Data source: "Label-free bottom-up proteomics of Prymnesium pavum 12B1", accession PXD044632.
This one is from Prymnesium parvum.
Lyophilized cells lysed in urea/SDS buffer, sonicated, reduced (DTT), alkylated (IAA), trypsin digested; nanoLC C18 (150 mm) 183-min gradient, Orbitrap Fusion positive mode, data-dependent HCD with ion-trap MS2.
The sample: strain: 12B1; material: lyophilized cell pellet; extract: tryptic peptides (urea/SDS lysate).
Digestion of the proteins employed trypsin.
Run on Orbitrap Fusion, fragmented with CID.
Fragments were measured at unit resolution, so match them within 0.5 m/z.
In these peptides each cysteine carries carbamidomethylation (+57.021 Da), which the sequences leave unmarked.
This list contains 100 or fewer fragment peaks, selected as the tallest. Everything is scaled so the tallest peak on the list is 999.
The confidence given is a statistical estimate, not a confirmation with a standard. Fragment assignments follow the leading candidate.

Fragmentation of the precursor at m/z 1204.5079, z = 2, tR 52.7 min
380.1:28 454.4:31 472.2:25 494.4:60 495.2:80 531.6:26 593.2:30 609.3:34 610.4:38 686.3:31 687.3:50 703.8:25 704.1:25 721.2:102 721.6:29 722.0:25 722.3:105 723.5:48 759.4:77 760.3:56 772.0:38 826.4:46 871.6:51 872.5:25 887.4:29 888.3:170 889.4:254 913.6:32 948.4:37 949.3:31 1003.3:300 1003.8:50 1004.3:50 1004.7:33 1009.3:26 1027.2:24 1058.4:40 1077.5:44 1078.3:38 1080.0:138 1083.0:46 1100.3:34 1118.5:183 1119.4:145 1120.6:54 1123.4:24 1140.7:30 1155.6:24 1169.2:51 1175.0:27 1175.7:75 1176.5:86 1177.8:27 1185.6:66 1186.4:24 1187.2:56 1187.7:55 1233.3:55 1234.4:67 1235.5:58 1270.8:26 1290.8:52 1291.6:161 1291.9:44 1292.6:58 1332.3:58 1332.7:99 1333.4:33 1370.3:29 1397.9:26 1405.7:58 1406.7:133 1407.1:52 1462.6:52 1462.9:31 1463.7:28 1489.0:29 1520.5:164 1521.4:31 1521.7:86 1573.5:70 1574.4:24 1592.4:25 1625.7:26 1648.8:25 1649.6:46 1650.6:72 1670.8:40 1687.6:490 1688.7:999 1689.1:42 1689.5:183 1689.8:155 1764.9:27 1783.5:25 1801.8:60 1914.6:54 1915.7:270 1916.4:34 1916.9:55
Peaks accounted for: {"759.4": "y10", "888.3": "y11 +E", "1003.3": "y12 +D", "1118.5": "y13 +D", "1233.3": "y14 +D", "1332.7": "y15 +V", "1687.6": "y18 +PEE", "1914.6": "y20 +NL", "721.2": "b6", "1405.7": "b12", "1520.5": "b13 +D", "1649.6": "b14 +E", "1100.3": "y13-H2O", "722.3": "y16-H2O++", "1573.5": "y17-NH3", "704.1": "b6-NH3", "1058.4": "b9-H2O", "1688.7": "b15-H2O", "1119.4": "y13 isotope", "1521.4": "b13 isotope", "1574.4": "y17-NH3 isotope"}
Interpretation: SYKDNLPEEVDDDEGGGGGGGGQR
Certainty: high, 90%
Formula: C96H146N30O43
Precursor mass error: -6.1 ppm
Share of listed intensity explained: 43%
Species: Prymnesium parvum
Residues the ladder does not order: S1-D4, N5-L6, P7-E9, G15-R24